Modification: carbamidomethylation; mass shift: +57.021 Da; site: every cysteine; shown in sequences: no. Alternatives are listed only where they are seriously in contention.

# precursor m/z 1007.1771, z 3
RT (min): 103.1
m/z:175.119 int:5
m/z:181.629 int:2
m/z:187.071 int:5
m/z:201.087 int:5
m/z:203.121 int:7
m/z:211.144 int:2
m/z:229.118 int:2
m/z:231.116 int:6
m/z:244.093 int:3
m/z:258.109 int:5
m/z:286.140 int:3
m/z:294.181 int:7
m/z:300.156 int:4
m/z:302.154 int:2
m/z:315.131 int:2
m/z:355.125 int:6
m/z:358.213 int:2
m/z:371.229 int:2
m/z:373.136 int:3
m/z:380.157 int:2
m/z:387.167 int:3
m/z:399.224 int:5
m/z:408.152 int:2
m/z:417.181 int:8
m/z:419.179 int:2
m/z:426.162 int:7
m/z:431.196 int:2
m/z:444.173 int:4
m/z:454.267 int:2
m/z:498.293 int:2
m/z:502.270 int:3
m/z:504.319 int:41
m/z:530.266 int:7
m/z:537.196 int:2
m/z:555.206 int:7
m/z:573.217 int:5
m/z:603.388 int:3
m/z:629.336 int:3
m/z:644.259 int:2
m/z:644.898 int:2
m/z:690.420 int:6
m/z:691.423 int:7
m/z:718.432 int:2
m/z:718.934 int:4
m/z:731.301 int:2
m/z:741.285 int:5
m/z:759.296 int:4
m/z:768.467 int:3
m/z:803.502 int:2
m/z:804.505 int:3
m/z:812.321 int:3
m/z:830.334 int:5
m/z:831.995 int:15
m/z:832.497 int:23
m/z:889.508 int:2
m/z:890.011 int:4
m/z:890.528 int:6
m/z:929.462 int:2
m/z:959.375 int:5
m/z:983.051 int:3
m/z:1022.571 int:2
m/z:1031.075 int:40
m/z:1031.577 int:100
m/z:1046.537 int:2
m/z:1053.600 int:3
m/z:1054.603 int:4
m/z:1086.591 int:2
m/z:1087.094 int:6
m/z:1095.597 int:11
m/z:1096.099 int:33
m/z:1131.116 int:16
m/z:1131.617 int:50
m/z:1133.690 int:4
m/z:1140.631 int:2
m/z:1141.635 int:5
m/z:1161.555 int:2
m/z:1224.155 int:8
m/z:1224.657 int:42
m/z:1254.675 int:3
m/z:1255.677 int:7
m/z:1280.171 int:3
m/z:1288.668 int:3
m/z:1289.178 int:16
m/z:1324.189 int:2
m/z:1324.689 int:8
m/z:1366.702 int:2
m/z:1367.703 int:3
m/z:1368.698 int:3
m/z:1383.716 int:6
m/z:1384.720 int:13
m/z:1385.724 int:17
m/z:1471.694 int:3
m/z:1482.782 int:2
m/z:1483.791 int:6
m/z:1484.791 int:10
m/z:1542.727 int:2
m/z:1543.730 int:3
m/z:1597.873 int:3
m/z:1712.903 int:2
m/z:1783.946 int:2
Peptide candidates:
  EGGEAEWAEPWDGAVFRPPAPLGAVGVVR	90%
Chemical formula: C138H203N37O40
Backbone bonds with an ion: 13 of 28
Stretches of unproven order: E1-G2, P10-W11, G13-V15, R17-V28
Identified fragments: 175.119 y1, 644.898 y13 2+, 718.432 y14 2+, 831.995 y17 2+, 889.508 y18 2+, 1031.075 y20 2+, 1095.597 y21 2+, 1131.116 y22 2+, 1224.155 y23 2+, 1288.668 y24 2+, 1324.189 y25 2+, 187.071 b2, 244.093 b3, 373.136 b4, 444.173 b5, 573.217 b6, 759.296 b7, 830.334 b8, 959.375 b9, 1022.571 y20-NH3 2+, 1086.591 y21-H2O 2+, 1280.171 y24-NH3 2+, 355.125 b4-H2O, 426.162 b5-H2O, 555.206 b6-H2O, 741.285 b7-H2O, 812.321 b8-H2O, 731.301 a7, 258.109 GEA internal, 315.131 GGEA internal, 387.167 AEW internal, 832.497 y17 2+ isotope, 890.011 y18 2+ isotope
Further peaks fit a co-eluting peptide: MVADLVENSYSISVPIFK (2+), giving 231.116 b2, 294.181 y2, 302.154 b3, 417.181 b4, 504.319 y4, 530.266 b5, 603.388 y5, 629.336 b6, 690.420 y6, 803.502 y7, 1053.600 y9, 1140.631 y10, 1254.675 y11, 1383.716 y12, 1482.782 y13

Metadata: Sample source (organism): Cricetulus griseus. Experimental condition: strain: CHO-K1GS (non-antibody producing); material: cell pellet; medium: CD FortiCHO with 4 mM L-glutamine; treatment: cycloheximide before harvest; dose: 100 µg/ml for 5 min; time: 96 h (exponential phase). Peptides were generated by digestion with trypsin. Fragment spectra were generated by HCD and measured on Orbitrap Eclipse.